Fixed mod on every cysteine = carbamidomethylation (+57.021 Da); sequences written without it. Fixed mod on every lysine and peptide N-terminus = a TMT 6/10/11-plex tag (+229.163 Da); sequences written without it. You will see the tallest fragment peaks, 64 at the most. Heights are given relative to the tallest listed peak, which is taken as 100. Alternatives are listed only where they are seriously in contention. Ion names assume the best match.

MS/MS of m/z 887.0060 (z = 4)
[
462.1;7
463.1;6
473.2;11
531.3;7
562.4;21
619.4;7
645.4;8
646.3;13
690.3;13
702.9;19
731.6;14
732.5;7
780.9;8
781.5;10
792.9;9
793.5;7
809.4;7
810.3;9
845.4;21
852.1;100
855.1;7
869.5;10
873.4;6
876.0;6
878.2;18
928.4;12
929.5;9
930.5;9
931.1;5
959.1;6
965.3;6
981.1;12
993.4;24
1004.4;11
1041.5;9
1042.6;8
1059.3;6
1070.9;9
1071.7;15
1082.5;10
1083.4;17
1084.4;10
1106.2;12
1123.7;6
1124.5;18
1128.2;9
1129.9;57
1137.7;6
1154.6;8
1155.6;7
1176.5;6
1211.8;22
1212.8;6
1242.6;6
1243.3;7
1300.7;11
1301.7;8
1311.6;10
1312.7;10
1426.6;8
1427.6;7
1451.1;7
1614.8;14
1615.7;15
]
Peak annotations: 531.3 y7^2, 1176.5 y8, 993.4 y17^2, 1211.8 y22^2, 1004.4 y26^3, 1082.5 y28^3, 1123.7 b7, 562.4 b7^2, 646.3 b9^2, 702.9 b10^2, 731.6 b11^2, 780.9 b12^2, 845.4 b14^2, 873.4 b15^2, 930.5 b16^2, 981.1 b17^2, 1242.6 b22^2, 1451.1 b26^2, 1124.5 b28^3
Peptide matches:
1) AAYSSGKPAIGVGAGNTPVVIDETADIKR (almost certain, 99%)
Precursor mass error: +2.2 ppm
Intensity explained: 30%
Cleavages seen: 15 of 28
From protein: Bifunctional aldehyde-alcohol dehydrogenase AdhE (adhE, P0A9Q8)
Position in protein: 201-229
Species: Escherichia coli
Precursor neutral mass: 3543.995 Da
Order not shown by the fragments: A2-Y3, S4-K7, P8-A9, G13-A14, P18-I21, E23-D26, I27-K28

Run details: Sample species: Escherichia coli. The sample: strain: DH5-alpha; material: cell lysate digest; medium: LB broth. Proteins were digested with trypsin. Mass spectrometer: Orbitrap Fusion. Fragmentation method: CID. Expect fragment mass errors of up to 0.5 m/z.